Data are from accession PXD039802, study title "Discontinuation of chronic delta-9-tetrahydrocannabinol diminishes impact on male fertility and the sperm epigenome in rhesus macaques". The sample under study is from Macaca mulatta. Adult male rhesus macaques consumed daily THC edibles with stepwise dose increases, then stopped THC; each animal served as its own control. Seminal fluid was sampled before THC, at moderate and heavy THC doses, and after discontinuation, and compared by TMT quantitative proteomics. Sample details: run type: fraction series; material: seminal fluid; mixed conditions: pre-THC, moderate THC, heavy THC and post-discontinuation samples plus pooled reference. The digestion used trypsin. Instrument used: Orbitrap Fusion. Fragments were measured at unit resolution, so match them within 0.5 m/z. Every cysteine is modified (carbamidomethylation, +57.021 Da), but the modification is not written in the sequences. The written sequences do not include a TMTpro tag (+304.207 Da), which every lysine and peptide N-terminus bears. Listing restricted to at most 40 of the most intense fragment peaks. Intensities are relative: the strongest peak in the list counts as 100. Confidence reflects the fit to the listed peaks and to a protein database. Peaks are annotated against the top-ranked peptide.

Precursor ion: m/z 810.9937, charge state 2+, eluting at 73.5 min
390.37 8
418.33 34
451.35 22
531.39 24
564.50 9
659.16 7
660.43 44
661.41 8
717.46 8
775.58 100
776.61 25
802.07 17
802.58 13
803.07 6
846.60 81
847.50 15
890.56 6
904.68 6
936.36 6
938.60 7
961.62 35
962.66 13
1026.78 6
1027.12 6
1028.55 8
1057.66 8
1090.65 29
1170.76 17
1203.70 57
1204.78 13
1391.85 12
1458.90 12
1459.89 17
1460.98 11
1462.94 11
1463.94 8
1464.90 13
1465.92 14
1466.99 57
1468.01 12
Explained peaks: 451.35 is y1, 564.50 is y2, 775.58 is y4, 904.68 is y5, 961.62 is y6, 1090.65 is y7, 1203.70 is y8, 418.33 is b1, 531.39 is b2, 660.43 is b3, 717.46 is b4, 846.60 is b5, 1057.66 is b7, 1170.76 is b8, 390.37 is a1, 802.07 is prec-H2O²⁺, 661.41 is b3 13C, 776.61 is y4 13C, 847.50 is b5 13C, 962.66 is y6 13C, 1204.78 is y8 13C
Likeliest peptide: IIEGEPNLK
Est. probability: 99%
Alternative assignments: none
Mods: only the fixed ones; Calculated monoisotopic mass: 1619.9744 Da; Bond coverage: 7 of 8; Protein's organism: Macaca mulatta; Order not shown by the fragments: P6-N7